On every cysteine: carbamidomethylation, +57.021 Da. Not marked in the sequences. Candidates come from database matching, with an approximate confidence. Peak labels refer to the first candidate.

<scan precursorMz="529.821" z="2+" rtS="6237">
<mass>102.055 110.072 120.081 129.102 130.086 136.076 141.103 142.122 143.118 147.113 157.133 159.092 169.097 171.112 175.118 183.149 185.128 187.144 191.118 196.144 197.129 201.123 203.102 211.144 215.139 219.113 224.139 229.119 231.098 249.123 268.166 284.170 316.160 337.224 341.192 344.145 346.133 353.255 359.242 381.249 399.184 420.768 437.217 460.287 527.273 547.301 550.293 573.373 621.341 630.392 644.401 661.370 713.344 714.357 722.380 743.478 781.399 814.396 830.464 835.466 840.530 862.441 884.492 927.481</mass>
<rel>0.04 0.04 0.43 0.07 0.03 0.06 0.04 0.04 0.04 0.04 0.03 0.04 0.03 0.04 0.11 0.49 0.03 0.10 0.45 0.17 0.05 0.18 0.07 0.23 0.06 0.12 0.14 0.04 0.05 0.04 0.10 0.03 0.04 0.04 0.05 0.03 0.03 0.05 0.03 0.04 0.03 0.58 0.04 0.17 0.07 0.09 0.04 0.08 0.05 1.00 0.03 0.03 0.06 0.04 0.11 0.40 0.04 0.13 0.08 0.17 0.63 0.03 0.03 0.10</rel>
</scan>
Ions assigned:
120.081 → immonium F
143.118 → int(LG-CO)
157.133 → int(LA-CO)
171.112 → int(LG)
175.118 → y1+
183.149 → int(PL-CO)
185.128 → int(LA)
191.118 → a2+
211.144 → int(PL)
219.113 → b2+
268.166 → int(PLG)
359.242 → y3+
381.249 → int(PLGL)
420.768 → y8++
460.287 → y4+
573.373 → y5+
630.392 → y6+
743.478 → y7+
840.530 → y8+
Candidates, best first:
  AFPLGLTLAR, probability 0.99
Share of listed intensity explained: 64%; Cleavages seen: 7 of 9; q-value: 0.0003
Probable second peptide in the scan: LTETDVLTWWGHK [z=3] - y1+ 147.113, b2+ 215.139, y2+ 284.170, y3+ 341.192, y4+ 527.273, y6+ 814.396, y7+ 927.481

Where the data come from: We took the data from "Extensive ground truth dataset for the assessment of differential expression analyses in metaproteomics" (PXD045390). Enzymatic digestion was performed using trypsin. The instrument was Orbitrap Exploris 480, and the fragmentation method was HCD.